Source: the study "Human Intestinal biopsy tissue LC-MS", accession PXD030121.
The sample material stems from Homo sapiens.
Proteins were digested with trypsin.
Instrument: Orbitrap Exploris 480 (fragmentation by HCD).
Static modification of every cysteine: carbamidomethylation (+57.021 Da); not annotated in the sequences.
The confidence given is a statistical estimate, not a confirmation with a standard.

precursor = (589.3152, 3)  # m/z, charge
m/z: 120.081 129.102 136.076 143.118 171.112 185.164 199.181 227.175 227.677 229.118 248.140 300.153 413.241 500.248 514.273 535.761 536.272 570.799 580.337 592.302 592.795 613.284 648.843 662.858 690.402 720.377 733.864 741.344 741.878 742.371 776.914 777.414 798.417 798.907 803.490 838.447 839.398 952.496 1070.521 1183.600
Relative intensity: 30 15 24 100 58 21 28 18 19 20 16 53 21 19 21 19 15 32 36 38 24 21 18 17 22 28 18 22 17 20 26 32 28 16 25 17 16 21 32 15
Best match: AVLDALLASK(carb)QHWDR (confidence 85%)
Molecular formula: C78H124N24O23 | Theoretical neutral mass: 1764.9271 Da | Precursor mass error: -1.9 ppm | Matched intensity: 44% | Bonds covered: 8 of 14 | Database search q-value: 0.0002 | From protein: Microtubule-associated protein 1S (MAP1S, Q66K74) | Position in protein: 991-1005 | Species: Homo sapiens
Interpreted peaks: {"613.284": "y4", "741.344": "y5", "500.248": "y7^2", "1070.521": "y8", "535.761": "y8^2", "1183.600": "y9", "592.302": "y9^2", "648.843": "y10^2", "741.878": "y12^2", "798.417": "y13^2", "171.112": "b2", "143.118": "a2", "300.153": "int LDA", "413.241": "int LDAL"}